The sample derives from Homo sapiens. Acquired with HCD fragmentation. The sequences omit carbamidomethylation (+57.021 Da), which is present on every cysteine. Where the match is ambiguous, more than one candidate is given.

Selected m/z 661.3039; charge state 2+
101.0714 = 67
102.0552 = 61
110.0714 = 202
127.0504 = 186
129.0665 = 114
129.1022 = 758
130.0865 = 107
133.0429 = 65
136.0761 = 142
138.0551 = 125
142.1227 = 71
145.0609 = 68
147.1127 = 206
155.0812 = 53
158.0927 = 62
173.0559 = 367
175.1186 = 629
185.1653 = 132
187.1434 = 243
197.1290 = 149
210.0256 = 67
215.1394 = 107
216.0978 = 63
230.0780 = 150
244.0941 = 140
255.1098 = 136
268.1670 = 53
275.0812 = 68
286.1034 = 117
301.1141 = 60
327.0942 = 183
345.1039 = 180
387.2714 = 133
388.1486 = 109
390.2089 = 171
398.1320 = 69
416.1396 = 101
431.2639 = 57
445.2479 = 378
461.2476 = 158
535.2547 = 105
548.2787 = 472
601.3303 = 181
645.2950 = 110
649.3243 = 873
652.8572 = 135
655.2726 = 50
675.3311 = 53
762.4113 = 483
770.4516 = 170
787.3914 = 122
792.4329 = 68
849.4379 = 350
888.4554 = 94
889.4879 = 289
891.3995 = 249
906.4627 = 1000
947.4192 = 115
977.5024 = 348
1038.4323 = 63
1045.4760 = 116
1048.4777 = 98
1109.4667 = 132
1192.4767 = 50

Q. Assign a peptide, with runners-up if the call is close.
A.
* GDGDAGSLTSASQR (0.99)

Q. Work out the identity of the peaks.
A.
175.1186  y1+
390.2089  y3+
461.2476  y4+
548.2787  y5+
649.3243  y6+
762.4113  y7+
849.4379  y8+
906.4627  y9+
977.5024  y10+
173.0559  b2+
230.0780  b3+
345.1039  b4+
416.1396  b5+
158.0927  y1-NH3+
888.4554  y9-H2O+
327.0942  b4-H2O+
398.1320  b5-H2O+
655.2726  b8-H2O+
145.0609  a2+
388.1486  a5+
129.0665  int. AG
187.1434  int. LT-CO
197.1290  int. LT-H2O
215.1394  int. LT
216.0978  int. SQ
244.0941  int. GDA
301.1141  int. GDAG
101.0714  immonium Q

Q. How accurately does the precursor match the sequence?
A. The mass error is +2.0 ppm, as the calculated m/z is 661.3026.

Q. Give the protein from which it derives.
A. Chromosome transmission fidelity protein 18 homolog (CHTF18, Q8WVB6), residues 618 to 631.

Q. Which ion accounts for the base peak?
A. What appears at m/z 906.4627 is y9+, namely the last 9 residues (GSLTSASQR), charge 1+.

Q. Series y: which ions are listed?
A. y1, y3, y4, y5, y6, y7, y8, y9 and y10.